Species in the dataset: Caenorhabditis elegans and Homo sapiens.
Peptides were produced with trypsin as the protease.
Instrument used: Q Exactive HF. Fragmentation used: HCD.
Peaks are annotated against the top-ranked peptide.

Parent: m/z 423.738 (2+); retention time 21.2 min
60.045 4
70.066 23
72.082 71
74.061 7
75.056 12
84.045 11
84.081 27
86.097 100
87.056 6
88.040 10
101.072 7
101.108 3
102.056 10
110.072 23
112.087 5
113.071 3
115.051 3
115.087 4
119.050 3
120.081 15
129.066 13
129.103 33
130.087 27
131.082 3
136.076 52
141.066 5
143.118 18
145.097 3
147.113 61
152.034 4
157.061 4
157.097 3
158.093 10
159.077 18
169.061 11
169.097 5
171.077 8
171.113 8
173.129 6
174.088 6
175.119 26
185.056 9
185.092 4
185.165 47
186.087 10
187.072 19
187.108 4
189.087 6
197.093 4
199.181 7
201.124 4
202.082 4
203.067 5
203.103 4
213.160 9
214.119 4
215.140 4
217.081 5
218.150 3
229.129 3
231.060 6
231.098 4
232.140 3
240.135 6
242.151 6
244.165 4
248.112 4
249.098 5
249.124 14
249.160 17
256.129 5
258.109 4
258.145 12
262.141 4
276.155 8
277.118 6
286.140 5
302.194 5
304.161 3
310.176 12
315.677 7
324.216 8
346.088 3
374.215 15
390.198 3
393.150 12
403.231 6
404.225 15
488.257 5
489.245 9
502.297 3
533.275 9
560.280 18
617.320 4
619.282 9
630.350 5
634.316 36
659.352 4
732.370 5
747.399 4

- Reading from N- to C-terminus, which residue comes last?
  Arginine (R).

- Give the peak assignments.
  60.045 is S immonium; 72.082 is V immonium; 74.061 is T immonium; 84.045 is E-H2O immonium; 86.097 is L/I immonium; 102.056 is E immonium; 112.087 is R-NH3 immonium; 158.093 is y1-NH3; 175.119 is y1; 185.165 is a2; 213.160 is b2; 229.129 is y2-NH3; 404.225 is y4; 634.316 is y6; 747.399 is y7

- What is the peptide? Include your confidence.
  VITEASAR [high, 98%]